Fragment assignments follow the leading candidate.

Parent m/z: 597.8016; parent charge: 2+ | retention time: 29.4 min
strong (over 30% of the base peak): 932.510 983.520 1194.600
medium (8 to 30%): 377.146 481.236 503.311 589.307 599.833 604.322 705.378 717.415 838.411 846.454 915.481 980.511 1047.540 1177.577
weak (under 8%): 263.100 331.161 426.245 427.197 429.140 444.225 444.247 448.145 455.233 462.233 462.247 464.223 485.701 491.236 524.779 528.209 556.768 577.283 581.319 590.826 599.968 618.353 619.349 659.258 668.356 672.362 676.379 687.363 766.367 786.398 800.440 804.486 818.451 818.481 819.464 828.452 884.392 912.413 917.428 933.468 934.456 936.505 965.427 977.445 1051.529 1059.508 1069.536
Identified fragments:
mz,ion
1194.600,prec
932.510,y8
705.378,y6
1047.540,y9
377.146,b3
915.481,y8-NH3
503.311,y4
444.247,LSDK internal
933.468,b8
687.363,y6-H2O
331.161,SDK internal
618.353,y5
818.451,y7
263.100,b2
800.440,y7-H2O
Interpretation: FDNLSDKLDK
Reliability: very strong
Not ruled out: none found
Chemical formula: C52H83N13O19; Theoretical neutral mass: 1193.5928 Da; Explained intensity: 42%; Backbone bonds with an ion: 7 of 9; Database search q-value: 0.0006; Organism: Flavobacterium johnsoniae; Residues whose order the peaks leave open: K7-L8, D9-K10

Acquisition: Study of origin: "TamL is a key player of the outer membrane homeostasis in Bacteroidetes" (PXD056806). The sample comes from Flavobacterium johnsoniae. The sample: medium: CYE medium. Proteolysis: trypsin. Instrument used: timsTOF Pro.